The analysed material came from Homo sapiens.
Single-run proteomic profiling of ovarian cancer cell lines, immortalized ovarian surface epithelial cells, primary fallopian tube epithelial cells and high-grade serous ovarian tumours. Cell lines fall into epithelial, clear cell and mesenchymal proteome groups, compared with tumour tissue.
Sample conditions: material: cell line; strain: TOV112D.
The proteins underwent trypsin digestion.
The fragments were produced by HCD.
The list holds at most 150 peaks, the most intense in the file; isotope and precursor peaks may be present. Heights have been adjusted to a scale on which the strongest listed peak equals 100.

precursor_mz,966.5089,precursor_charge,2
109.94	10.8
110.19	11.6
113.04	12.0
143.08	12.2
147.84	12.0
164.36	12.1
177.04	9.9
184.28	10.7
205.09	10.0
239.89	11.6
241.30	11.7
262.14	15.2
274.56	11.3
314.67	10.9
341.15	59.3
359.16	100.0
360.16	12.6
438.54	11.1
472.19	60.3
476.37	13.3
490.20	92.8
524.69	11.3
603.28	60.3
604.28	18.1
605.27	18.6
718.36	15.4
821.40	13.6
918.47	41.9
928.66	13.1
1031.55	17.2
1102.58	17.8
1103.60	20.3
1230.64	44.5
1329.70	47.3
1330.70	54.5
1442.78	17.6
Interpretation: (carb)-VDTMIVQAISLLDDLDK (confidence 0.99)
Modified residues: carbamylation on the N-terminus | Molecular formula: C83H142N20O30S | Bonds covered: 12 of 16 | Protein match: Nucleolar protein 58 (NOP58, Q9Y2X3) | Protein positions: 158-174 | Protein's organism: Homo sapiens | Observed mass: 1931.003 Da | Residues the ladder does not order: D2-T3, S10-L11, D14-L15, D16-K17
Fragment matches: 359.16 [b3]; 490.20 [b4]; 472.19 [b4-18]; 603.28 [b5]; 341.15 [b3-18]; 1330.70 [y12 iso1]; 1329.70 [y12]; 1230.64 [y11]; 918.47 [y8]; 605.27 [y5]; 604.28 [b5 iso1]; 1102.58 [y10]; 1442.78 [b13]; 1031.55 [y9]; 718.36 [y6]; 262.14 [y2]; 360.16 [b3 iso1]; 143.08 [b1]